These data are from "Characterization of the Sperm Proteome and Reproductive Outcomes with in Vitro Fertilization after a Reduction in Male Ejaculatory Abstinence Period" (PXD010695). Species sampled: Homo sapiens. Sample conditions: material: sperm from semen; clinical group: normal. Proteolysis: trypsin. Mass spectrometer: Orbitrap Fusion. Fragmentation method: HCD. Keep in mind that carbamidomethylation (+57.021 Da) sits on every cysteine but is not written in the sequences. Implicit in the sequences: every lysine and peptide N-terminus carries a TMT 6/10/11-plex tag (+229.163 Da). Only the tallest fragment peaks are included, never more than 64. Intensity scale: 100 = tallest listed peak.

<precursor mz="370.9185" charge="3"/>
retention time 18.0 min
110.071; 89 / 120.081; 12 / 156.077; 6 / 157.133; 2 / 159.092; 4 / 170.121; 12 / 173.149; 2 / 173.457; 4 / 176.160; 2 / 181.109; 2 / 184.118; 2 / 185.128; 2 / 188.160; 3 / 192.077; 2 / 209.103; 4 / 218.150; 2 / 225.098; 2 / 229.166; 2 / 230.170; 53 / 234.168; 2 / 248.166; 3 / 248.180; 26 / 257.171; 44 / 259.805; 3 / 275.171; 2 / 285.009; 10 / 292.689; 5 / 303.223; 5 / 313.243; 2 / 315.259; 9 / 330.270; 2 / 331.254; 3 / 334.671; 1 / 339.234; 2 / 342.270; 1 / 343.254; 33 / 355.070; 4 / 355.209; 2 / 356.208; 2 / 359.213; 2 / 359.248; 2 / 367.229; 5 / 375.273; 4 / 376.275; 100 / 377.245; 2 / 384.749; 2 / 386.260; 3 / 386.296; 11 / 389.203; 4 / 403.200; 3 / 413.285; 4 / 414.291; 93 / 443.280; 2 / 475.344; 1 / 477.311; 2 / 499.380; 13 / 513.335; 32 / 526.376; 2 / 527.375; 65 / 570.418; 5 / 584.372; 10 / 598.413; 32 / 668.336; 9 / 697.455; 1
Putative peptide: LALPRRR
Estimated confidence: 0.80
Neutral mass: 1109.734 Da
Ion assignments:
230.17	cleaved tag
292.69	y4++
315.26	a1
343.25	b1
384.75	y6++
386.30	a2
414.29	b2
499.38	a3
527.38	b3
584.37	y4
697.46	y5